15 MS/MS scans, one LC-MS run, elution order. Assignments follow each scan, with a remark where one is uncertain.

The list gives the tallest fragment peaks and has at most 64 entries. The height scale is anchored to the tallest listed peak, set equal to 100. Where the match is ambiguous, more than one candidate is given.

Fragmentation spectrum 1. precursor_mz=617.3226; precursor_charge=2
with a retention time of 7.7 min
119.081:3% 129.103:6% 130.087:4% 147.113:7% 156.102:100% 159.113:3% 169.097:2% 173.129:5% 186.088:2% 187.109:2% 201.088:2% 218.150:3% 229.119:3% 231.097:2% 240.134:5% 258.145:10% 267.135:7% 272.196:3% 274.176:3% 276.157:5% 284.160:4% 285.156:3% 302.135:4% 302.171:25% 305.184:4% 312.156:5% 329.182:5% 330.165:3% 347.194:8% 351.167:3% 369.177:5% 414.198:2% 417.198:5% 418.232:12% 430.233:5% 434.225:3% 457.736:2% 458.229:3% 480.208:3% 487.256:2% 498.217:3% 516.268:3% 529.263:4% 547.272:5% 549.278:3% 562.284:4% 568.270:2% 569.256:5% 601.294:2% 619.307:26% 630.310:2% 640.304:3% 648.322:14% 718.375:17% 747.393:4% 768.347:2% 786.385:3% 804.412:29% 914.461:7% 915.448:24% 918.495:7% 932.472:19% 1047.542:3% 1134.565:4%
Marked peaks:
| m/z | ion |
|---|---|
| 129.103 | y1-H2O |
| 130.087 | y1-NH3 |
| 147.113 | y1 |
| 186.088 | int QG |
| 201.088 | int EA |
| 231.097 | int TE |
| 258.145 | y2-H2O |
| 274.176 | a2 |
| 276.157 | y2 |
| 284.160 | b2-H2O |
| 285.156 | int QGV |
| 302.135 | int TEA |
| 302.171 | b2 |
| 329.182 | y3-H2O |
| 330.165 | y3-NH3 |
| 347.194 | y3 |
| 418.232 | y4 |
| 430.233 | b3 |
| 457.736 | y9-H2O++ |
| 458.229 | y9-NH3++ |
| 487.256 | b4 |
| 529.263 | y5-H2O |
| 547.272 | y5 |
| 630.310 | y6-H2O |
| 648.322 | y6 |
| 747.393 | y7 |
| 804.412 | y8 |
| 914.461 | y9-H2O |
| 915.448 | y9-NH3 |
| 932.472 | y9 |
Call: TK(lac)QGVTEAAEK [75%]

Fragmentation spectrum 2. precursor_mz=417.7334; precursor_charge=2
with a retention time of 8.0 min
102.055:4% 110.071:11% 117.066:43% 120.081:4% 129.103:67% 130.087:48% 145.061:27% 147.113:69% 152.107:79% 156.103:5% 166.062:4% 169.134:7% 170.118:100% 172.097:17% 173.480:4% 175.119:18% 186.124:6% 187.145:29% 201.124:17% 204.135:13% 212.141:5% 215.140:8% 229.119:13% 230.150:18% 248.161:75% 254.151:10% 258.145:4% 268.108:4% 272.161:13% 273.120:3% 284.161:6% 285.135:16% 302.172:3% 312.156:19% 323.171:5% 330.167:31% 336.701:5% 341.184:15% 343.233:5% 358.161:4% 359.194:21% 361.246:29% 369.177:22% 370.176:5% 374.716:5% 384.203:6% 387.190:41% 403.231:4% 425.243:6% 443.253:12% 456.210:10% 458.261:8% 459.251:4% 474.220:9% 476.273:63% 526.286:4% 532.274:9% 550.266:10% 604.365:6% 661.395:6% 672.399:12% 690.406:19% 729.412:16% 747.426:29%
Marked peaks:
| m/z | ion |
|---|---|
| 117.066 | a2 |
| 129.103 | y1-H2O |
| 130.087 | y1-NH3 |
| 145.061 | b2 |
| 147.113 | y1 |
| 187.145 | int LT-CO |
| 201.124 | int DL-CO |
| 215.140 | int LT |
| 229.119 | int DL |
| 230.150 | y2-H2O |
| 248.161 | y2 |
| 272.161 | int GK(hib) |
| 302.172 | int K(hib)D-CO |
| 330.167 | int K(hib)D |
| 336.701 | y5-H2O++ |
| 341.184 | b3-H2O |
| 343.233 | y3-H2O |
| 359.194 | b3 |
| 361.246 | y3 |
| 387.190 | int GK(hib)D |
| 443.253 | int K(hib)DL |
| 456.210 | b4-H2O |
| 458.261 | y4-H2O |
| 459.251 | y4-NH3 |
| 474.220 | b4 |
| 476.273 | y4 |
| 672.399 | y5-H2O |
| 690.406 | y5 |
| 729.412 | y6-H2O |
| 747.426 | y6 |
Call: SGK(hib)DLTK [90%]
Mass error: +3.4 ppm
Explained intensity: 64%

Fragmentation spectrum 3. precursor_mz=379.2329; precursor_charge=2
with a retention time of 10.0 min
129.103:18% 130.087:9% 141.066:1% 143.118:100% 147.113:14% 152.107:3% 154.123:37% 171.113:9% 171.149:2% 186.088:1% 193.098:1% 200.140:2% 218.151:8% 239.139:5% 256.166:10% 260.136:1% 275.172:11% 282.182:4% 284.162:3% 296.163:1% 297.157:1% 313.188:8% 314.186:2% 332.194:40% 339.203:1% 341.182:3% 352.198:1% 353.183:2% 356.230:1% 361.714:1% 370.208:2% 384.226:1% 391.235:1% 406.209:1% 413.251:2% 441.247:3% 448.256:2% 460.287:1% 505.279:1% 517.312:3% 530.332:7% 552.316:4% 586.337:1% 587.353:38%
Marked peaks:
| m/z | ion |
|---|---|
| 129.103 | y1-H2O |
| 130.087 | y1-NH3 |
| 143.118 | a2 |
| 147.113 | y1 |
| 171.113 | b2 |
| 186.088 | int GGA |
| 200.140 | a3 |
| 218.151 | y2 |
| 256.166 | int GK(but) |
| 275.172 | y3 |
| 313.188 | int GK(but)G |
| 314.186 | y4-H2O |
| 332.194 | y4 |
| 370.208 | int GK(but)GG |
| 384.226 | int K(but)GGA |
| 530.332 | y5 |
| 587.353 | y6 |
Call: GLGK(but)GGAK [90%]
Mass error: +2.5 ppm
Explained intensity: 76%

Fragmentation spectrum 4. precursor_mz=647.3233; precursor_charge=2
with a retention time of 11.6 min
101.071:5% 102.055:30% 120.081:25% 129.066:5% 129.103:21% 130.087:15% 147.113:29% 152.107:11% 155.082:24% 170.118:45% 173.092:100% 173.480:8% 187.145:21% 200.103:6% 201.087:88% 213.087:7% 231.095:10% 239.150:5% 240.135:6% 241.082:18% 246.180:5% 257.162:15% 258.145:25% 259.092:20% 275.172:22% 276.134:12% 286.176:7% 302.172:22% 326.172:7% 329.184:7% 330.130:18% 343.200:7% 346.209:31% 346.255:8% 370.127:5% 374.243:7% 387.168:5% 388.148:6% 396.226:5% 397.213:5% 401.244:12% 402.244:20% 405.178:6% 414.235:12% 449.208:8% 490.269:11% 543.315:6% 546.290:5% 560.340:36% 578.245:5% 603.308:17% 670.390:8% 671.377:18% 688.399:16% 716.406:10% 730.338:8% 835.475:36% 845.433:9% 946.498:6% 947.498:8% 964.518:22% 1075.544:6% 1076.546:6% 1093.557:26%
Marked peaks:
| m/z | ion |
|---|---|
| 101.071 | imm(Q) |
| 102.055 | imm(E) |
| 120.081 | imm(F) |
| 129.103 | y1-H2O |
| 130.087 | y1-NH3 |
| 147.113 | y1 |
| 173.092 | a2 |
| 200.103 | int AQ |
| 201.087 | b2 |
| 241.082 | int EE-H2O |
| 257.162 | y2-H2O |
| 258.145 | y2-NH3 |
| 259.092 | int EE |
| 275.172 | y2 |
| 276.134 | int FQ |
| 286.176 | int K(hib)A |
| 329.184 | y3-NH3 |
| 330.130 | b3 |
| 343.200 | int QK(hib) |
| 346.209 | y3 |
| 387.168 | int EFQ-H2O |
| 405.178 | int EFQ |
| 414.235 | int QK(hib)A |
| 490.269 | int FQK(hib) |
| 543.315 | y4-NH3 |
| 560.340 | y4 |
| 671.377 | y5-NH3 |
| 688.399 | y5 |
| 835.475 | y6 |
| 946.498 | y7-H2O |
| 964.518 | y7 |
| 1075.544 | y8-H2O |
| 1076.546 | y8-H2O isotope |
| 1093.557 | y8 |
Call: AEEEFQK(hib)AQK [90%]
Mass error: +5.6 ppm
Explained intensity: 69%

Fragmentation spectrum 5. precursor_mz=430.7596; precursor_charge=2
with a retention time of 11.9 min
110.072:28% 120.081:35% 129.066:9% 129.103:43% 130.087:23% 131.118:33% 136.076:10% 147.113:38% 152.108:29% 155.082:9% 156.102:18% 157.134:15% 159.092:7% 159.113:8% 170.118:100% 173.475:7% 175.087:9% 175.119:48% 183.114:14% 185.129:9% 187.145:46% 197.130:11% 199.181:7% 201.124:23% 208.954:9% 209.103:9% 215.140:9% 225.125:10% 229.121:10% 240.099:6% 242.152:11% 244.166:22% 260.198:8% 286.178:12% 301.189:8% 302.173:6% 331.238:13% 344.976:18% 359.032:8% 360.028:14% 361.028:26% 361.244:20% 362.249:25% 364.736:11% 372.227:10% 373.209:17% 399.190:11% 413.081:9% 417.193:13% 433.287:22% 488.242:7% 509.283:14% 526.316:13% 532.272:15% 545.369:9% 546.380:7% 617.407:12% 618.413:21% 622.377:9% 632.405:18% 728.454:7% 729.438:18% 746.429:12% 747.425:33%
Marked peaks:
| m/z | ion |
|---|---|
| 129.103 | y1-H2O |
| 130.087 | y1-NH3 |
| 147.113 | y1 |
| 201.124 | a2 |
| 229.121 | b2 |
| 260.198 | y2 |
| 331.238 | y3 |
| 545.369 | y4 |
| 632.405 | y5 |
| 747.425 | y6 |
Call: LDSK(hib)ALK [90%]
Mass error: +3.7 ppm
Explained intensity: 20%

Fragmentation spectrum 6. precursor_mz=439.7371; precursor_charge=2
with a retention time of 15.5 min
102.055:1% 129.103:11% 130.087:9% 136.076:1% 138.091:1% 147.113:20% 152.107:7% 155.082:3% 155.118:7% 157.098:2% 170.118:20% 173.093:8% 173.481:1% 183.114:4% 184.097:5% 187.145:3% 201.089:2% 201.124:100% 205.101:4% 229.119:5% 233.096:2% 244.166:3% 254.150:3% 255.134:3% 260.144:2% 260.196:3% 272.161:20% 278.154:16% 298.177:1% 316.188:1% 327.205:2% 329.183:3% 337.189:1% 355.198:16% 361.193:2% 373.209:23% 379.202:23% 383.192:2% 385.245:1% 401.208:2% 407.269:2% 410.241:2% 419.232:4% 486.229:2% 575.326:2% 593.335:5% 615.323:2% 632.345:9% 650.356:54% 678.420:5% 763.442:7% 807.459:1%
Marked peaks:
| m/z | ion |
|---|---|
| 129.103 | y1-H2O |
| 130.087 | y1-NH3 |
| 147.113 | y1 |
| 201.124 | a2 |
| 205.101 | int TM-CO |
| 229.119 | b2 |
| 233.096 | int TM |
| 244.166 | int GK(hib)-CO |
| 260.144 | y2-H2O |
| 272.161 | int GK(hib) |
| 278.154 | y2 |
| 298.177 | int K(hib)T-H2O |
| 316.188 | int K(hib)T |
| 355.198 | int GK(hib)T-H2O |
| 361.193 | y3-H2O |
| 373.209 | int GK(hib)T |
| 379.202 | y3 |
| 385.245 | int LGK(hib) |
| 575.326 | y4-H2O |
| 593.335 | y4 |
| 632.345 | y5-H2O |
| 650.356 | y5 |
| 763.442 | y6 |
Call: DLGK(hib)TMK [90%]
Mass error: +2.0 ppm
Explained intensity: 77%

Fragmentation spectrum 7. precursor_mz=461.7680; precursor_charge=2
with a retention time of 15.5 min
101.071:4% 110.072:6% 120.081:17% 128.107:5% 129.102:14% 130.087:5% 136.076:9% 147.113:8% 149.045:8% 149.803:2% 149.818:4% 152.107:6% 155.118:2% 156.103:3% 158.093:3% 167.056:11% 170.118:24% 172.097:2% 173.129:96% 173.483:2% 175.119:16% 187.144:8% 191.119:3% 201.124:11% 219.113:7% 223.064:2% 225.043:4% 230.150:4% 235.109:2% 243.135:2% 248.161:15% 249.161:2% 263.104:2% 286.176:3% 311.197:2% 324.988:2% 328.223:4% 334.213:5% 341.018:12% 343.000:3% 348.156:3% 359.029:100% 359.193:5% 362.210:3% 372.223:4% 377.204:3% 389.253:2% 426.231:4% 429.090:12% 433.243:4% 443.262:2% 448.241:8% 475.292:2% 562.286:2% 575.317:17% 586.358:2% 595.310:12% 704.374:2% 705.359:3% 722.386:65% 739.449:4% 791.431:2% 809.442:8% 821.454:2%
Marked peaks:
| m/z | ion |
|---|---|
| 120.081 | imm(F) |
| 129.102 | y1-H2O |
| 130.087 | y1-NH3 |
| 147.113 | y1 |
| 230.150 | y2-H2O |
| 248.161 | y2 |
| 311.197 | b2-NH3 |
| 328.223 | b2 |
| 359.193 | y3-H2O |
| 377.204 | y3 |
| 448.241 | y4 |
| 475.292 | b3 |
| 595.310 | y5 |
| 791.431 | y6-H2O |
| 809.442 | y6 |
Call: IK(hib)FAETK [90%]
Mass error: +4.7 ppm
Explained intensity: 18%

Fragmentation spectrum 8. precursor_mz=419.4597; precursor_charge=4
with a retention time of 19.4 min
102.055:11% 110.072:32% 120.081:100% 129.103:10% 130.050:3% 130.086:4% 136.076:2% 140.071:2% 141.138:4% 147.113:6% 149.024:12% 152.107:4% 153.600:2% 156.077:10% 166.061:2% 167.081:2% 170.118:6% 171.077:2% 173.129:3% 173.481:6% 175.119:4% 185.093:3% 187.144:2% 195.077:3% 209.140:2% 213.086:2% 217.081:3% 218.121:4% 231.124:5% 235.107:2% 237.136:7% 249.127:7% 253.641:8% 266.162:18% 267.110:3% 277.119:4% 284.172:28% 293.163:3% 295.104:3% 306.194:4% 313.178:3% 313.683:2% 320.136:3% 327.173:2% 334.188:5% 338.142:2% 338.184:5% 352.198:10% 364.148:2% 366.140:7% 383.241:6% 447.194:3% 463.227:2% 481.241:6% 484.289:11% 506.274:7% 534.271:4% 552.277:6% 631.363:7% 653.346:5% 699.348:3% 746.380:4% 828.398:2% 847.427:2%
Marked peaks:
| m/z | ion |
|---|---|
| 102.055 | imm(E) |
| 110.072 | imm(H) |
| 120.081 | imm(F) |
| 129.103 | y1-H2O |
| 130.086 | y1-NH3 |
| 147.113 | y1 |
| 187.144 | a1 |
| 209.140 | int VH-CO |
| 217.081 | int TD |
| 237.136 | int VH |
| 266.162 | y2-H2O |
| 267.110 | int HE |
| 277.119 | int FE |
| 284.172 | y2 |
| 334.188 | b2-H2O |
| 338.184 | int TVH |
| 352.198 | b2 |
| 364.148 | int TDF |
| 383.241 | y3 |
| 463.227 | b3-H2O |
| 481.241 | b3 |
| 484.289 | y4 |
| 534.271 | b4-H2O |
| 552.277 | b4 |
| 631.363 | y5 |
| 699.348 | b5 |
| 746.380 | y6 |
| 828.398 | b6 |
| 847.427 | y7 |
Call: K(hib)HEAFETDFTVHK [90%]
Mass error: +2.8 ppm
Explained intensity: 68%

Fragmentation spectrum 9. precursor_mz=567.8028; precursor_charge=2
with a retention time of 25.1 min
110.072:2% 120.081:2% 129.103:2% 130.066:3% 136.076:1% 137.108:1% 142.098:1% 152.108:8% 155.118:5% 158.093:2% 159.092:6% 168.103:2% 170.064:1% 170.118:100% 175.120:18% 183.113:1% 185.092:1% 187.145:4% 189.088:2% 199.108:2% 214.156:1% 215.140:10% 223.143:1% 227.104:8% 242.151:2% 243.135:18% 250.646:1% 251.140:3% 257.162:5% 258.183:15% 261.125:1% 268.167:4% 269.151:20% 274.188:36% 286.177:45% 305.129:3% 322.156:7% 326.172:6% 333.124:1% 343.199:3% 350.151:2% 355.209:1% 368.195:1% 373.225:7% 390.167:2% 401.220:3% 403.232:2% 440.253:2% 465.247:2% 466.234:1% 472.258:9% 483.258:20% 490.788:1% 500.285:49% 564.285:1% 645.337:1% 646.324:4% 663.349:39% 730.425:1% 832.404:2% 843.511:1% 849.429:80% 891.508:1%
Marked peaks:
| m/z | ion |
|---|---|
| 136.076 | imm(Y) |
| 158.093 | y1-NH3 |
| 159.092 | imm(W) |
| 175.120 | y1 |
| 199.108 | int PE-CO |
| 227.104 | int PE |
| 250.646 | y4++ |
| 257.162 | y2-NH3 |
| 258.183 | a2 |
| 261.125 | int YP |
| 268.167 | b2-H2O |
| 269.151 | b2-NH3 |
| 274.188 | y2 |
| 286.177 | b2 |
| 322.156 | int WY-CO |
| 326.172 | int PEV |
| 350.151 | int WY |
| 373.225 | int K(hib)W-CO |
| 390.167 | int YPE |
| 401.220 | int K(hib)W |
| 403.232 | y3 |
| 472.258 | b3 |
| 483.258 | y4-NH3 |
| 500.285 | y4 |
| 564.285 | int K(hib)WY |
| 645.337 | y5-H2O |
| 646.324 | y5-NH3 |
| 663.349 | y5 |
| 832.404 | y6-NH3 |
| 849.429 | y6 |
Call: AK(hib)WYPEVR [90%]
Mass error: +3.6 ppm
Explained intensity: 68%

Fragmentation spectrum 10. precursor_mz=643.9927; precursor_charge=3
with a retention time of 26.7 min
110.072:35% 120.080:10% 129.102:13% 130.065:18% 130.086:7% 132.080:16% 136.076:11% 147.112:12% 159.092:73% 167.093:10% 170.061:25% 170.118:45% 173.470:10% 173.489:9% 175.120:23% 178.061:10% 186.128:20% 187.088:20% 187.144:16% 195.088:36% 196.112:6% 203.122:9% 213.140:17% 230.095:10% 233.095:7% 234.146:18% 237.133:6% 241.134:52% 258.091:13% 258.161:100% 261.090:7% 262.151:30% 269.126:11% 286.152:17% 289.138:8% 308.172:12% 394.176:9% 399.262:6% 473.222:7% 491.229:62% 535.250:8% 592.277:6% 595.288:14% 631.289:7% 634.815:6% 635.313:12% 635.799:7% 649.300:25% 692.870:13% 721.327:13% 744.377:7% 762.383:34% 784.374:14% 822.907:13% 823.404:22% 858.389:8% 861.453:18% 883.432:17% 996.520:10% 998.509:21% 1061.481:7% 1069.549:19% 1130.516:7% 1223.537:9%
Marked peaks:
| m/z | ion |
|---|---|
| 110.072 | imm(H) |
| 129.102 | y1-H2O |
| 130.086 | y1-NH3 |
| 147.112 | y1 |
| 159.092 | imm(W) |
| 230.095 | int PC(cam)-CO |
| 233.095 | int ME-CO |
| 234.146 | y2 |
| 237.133 | int HV |
| 258.091 | int PC(cam) |
| 258.161 | a2 |
| 261.090 | int ME |
| 286.152 | b2 |
| 308.172 | int AHV |
| 394.176 | y3 |
| 473.222 | y4-H2O |
| 491.229 | y4 |
| 592.277 | y5 |
| 631.289 | y6-H2O |
| 649.300 | y6 |
| 692.870 | y12++ |
| 744.377 | y7-H2O |
| 762.383 | y7 |
| 822.907 | y14++ |
| 823.404 | y14++ isotope |
| 861.453 | y8 |
| 883.432 | b15-H2O++ |
| 998.509 | y9 |
| 1069.549 | y10 |
Call: WVMETK(hib)AHVIGTPC(cam)SK [90%]
Mass error: +3.8 ppm
Explained intensity: 53%

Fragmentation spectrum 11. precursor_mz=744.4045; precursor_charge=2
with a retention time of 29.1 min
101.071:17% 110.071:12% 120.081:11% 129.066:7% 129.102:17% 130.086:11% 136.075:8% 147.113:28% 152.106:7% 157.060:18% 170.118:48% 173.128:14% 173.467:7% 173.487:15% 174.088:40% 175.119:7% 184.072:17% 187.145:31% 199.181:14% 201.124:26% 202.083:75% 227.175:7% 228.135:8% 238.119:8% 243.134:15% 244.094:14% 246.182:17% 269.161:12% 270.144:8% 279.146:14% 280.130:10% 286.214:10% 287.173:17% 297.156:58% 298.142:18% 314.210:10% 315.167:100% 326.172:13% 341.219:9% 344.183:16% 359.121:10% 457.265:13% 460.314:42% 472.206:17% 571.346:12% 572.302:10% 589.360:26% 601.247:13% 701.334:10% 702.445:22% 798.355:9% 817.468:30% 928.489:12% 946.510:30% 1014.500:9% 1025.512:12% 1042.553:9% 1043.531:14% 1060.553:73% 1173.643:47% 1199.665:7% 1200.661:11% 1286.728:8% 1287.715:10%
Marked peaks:
| m/z | ion |
|---|---|
| 129.102 | y1-H2O |
| 130.086 | y1-NH3 |
| 147.113 | y1 |
| 173.128 | int SL-CO |
| 174.088 | a2 |
| 184.072 | b2-H2O |
| 199.181 | int LL-CO |
| 201.124 | int SL |
| 202.083 | b2 |
| 227.175 | int LL |
| 228.135 | int LN |
| 243.134 | int LE |
| 244.094 | int NE |
| 246.182 | y2 |
| 286.214 | int K(hib)V-CO |
| 287.173 | a3 |
| 297.156 | b3-H2O |
| 298.142 | b3-NH3 |
| 314.210 | int K(hib)V |
| 315.167 | b3 |
| 326.172 | int EK(hib)-H2O |
| 341.219 | int LLN |
| 344.183 | int EK(hib) |
| 359.121 | int NED |
| 457.265 | int LEK(hib) |
| 460.314 | y3 |
| 472.206 | int LNED |
| 571.346 | y4-H2O |
| 589.360 | y4 |
| 702.445 | y5 |
| 817.468 | y6 |
| 946.510 | y7 |
| 1042.553 | y8-H2O |
| 1043.531 | y8-NH3 |
| 1060.553 | y8 |
| 1173.643 | y9 |
| 1286.728 | y10 |
Call: NSLLNEDLEK(hib)VK [90%]
Mass error: +4.4 ppm
Explained intensity: 73%

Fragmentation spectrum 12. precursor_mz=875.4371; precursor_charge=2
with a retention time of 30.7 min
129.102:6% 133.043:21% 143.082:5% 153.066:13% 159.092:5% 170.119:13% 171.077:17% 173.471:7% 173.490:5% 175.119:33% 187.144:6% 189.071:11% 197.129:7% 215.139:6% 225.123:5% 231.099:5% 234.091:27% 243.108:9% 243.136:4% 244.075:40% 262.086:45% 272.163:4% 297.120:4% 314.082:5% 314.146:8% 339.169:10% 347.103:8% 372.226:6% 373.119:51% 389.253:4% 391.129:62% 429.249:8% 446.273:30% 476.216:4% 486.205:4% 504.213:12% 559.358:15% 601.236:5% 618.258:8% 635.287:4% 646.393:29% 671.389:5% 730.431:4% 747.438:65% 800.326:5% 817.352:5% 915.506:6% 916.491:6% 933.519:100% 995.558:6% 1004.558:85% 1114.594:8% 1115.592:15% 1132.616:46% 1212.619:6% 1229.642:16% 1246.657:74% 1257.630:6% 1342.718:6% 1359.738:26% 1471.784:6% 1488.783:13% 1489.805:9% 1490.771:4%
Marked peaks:
| m/z | ion |
|---|---|
| 133.043 | a1 |
| 159.092 | imm(W) |
| 175.119 | y1 |
| 215.139 | int EL-CO |
| 225.123 | int EL-H2O |
| 231.099 | int TE |
| 234.091 | a2 |
| 243.108 | int NQ |
| 243.136 | int EL |
| 244.075 | b2-H2O |
| 262.086 | b2 |
| 272.163 | int GK(hib) |
| 314.146 | int NQA |
| 372.226 | y2-NH3 |
| 373.119 | b3-H2O |
| 389.253 | y2 |
| 391.129 | b3 |
| 429.249 | y3-NH3 |
| 446.273 | y3 |
| 476.216 | a4 |
| 486.205 | b4-H2O |
| 504.213 | b4 |
| 559.358 | y4 |
| 601.236 | b5-NH3 |
| 618.258 | b5 |
| 646.393 | y5 |
| 747.438 | y6 |
| 800.326 | b7-NH3 |
| 817.352 | b7 |
| 915.506 | y7-H2O |
| 916.491 | y7-NH3 |
| 933.519 | y7 |
| 1004.558 | y8 |
| 1114.594 | y9-H2O |
| 1115.592 | y9-NH3 |
| 1132.616 | y9 |
| 1246.657 | y10 |
| 1342.718 | y11-NH3 |
| 1359.738 | y11 |
| 1488.783 | y12 |
Call: C(cam)TELNQAWTSLGK(hib)R [90%]
Mass error: +4.6 ppm
Explained intensity: 83%

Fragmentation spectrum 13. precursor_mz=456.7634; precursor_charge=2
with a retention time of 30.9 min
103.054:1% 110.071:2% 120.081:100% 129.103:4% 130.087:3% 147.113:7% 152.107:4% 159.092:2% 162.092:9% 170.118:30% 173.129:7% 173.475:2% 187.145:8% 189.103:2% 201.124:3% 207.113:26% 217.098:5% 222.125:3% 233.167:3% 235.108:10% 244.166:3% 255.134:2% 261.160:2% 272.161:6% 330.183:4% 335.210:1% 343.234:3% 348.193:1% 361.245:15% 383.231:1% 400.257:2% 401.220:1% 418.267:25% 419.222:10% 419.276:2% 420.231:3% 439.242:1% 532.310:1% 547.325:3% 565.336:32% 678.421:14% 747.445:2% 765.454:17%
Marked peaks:
| m/z | ion |
|---|---|
| 120.081 | imm(F) |
| 129.103 | y1-H2O |
| 130.087 | y1-NH3 |
| 147.113 | y1 |
| 173.129 | int SL-CO |
| 201.124 | int SL |
| 207.113 | a2 |
| 217.098 | b2-H2O |
| 233.167 | int LF-CO |
| 235.108 | b2 |
| 244.166 | int GK(hib)-CO |
| 261.160 | int LF |
| 272.161 | int GK(hib) |
| 330.183 | b3-H2O |
| 343.234 | y2-H2O |
| 348.193 | b3 |
| 361.245 | y2 |
| 383.231 | y6++ |
| 400.257 | y3-H2O |
| 418.267 | y3 |
| 547.325 | y4-H2O |
| 565.336 | y4 |
| 678.421 | y5 |
| 747.445 | y6-H2O |
| 765.454 | y6 |
Call: FSLFGK(hib)K [90%]
Mass error: +0.6 ppm
Explained intensity: 78%

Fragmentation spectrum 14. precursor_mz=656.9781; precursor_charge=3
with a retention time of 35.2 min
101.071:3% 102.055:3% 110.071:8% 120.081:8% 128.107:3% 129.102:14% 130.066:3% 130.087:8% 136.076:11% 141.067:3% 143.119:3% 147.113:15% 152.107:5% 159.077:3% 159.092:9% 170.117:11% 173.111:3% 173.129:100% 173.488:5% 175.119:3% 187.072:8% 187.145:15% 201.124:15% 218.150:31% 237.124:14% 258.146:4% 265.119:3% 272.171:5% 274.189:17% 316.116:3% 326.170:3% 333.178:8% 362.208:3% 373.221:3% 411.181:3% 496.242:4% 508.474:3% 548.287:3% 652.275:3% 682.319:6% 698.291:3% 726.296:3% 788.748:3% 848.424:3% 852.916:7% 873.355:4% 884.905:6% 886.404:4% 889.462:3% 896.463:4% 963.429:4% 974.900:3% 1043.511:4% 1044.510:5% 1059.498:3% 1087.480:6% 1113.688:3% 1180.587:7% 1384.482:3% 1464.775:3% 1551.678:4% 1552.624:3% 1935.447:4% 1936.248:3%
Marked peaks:
| m/z | ion |
|---|---|
| 102.055 | imm(E) |
| 110.071 | imm(H) |
| 120.081 | imm(F) |
| 129.102 | y1-H2O |
| 130.087 | y1-NH3 |
| 136.076 | imm(Y) |
| 147.113 | y1 |
| 159.077 | int GE-CO |
| 159.092 | imm(W) |
| 173.129 | a2 |
| 187.072 | int GE |
| 201.124 | b2 |
| 218.150 | y2 |
| 258.146 | b3 |
| 316.116 | int GEE |
| 333.178 | y3 |
| 362.208 | int FK(hib) |
| 411.181 | int SWH |
| 496.242 | y4 |
| 548.287 | int FK(hib)W |
| 682.319 | y5 |
| 884.905 | y13++ |
| 1180.587 | y8 |
Call: SLGEESWHFK(hib)WYDAK [90%]
Mass error: +3.6 ppm
Explained intensity: 59%

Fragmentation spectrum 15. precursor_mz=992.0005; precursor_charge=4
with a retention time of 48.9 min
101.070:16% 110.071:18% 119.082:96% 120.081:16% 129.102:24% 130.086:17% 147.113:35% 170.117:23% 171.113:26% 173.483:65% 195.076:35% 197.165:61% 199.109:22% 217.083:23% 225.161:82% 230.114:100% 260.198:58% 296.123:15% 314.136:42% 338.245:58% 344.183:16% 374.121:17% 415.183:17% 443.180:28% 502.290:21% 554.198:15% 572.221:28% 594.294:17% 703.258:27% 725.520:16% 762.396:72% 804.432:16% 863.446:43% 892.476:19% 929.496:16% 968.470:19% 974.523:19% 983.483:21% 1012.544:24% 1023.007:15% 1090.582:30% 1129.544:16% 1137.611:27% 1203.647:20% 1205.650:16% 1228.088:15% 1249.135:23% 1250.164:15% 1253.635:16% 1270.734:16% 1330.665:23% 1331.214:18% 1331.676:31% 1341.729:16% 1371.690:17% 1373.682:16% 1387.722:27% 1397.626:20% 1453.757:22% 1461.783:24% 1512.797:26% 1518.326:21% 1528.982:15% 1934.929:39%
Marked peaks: none made
Call: unidentified

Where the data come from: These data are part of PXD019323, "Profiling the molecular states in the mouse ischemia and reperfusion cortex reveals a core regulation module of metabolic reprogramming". Derived from Mus musculus. The study examines how lactate accumulating during the ischemia stage of ischemic stroke affects brain injury through protein lysine lactylation. Label-free proteome and lactylproteome profiling compared mouse ischemic cortex from sham mice, mice after 6 h ischemia, and mice after 1.5 h ischemia plus 24 h reperfusion, with three replicates per group. Digested with trypsin. MS2 spectra: HCD, acquired on Q Exactive Plus.